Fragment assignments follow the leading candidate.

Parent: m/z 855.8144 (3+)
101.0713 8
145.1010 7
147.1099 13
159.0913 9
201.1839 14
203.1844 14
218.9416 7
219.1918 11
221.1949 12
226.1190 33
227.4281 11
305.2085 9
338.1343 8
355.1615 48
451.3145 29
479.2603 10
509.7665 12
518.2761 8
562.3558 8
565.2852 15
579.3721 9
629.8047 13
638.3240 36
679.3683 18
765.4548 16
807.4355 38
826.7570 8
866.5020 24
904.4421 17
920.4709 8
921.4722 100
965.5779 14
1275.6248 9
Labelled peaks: y1+ (451.3145); y2+ (579.3721); y3+ (765.4548); y4+ (866.5020); y5+ (965.5779); b1+ (479.2603); b3+ (679.3683); b4+ (807.4355); b5+ (921.4722); b8+ (1275.6248); y2-NH3+ (562.3558); b5-NH3+ (904.4421); internal PQ (226.1190); internal PQE (355.1615); Imm-Q (101.0713); Imm-W (159.0913)
Putative IDs:
* (+304.21)-C(+71.04)SLQNPQEVLIVTWQK(+304.21)	90%
Modifications: an iTRAQ 8-plex tag on the N-terminus, propionamide on C1 and an iTRAQ 8-plex tag on K16
Molecular formula: C101[13C]14H189N29[15N]2O32S
Theoretical neutral mass: 2564.4246 Da
Precursor error: -1.3 ppm
Share of listed intensity explained: 65%
Backbone bonds with an ion: 10 of 15
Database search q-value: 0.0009
Protein's organism: Capra hircus

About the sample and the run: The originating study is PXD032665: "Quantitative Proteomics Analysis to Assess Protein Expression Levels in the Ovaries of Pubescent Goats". The sample was prepared from Capra hircus. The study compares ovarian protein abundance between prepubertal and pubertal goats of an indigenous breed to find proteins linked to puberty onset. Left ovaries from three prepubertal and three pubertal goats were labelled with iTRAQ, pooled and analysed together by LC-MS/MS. The proteins had been digested by trypsin. Spectrometer: Q Exactive HF.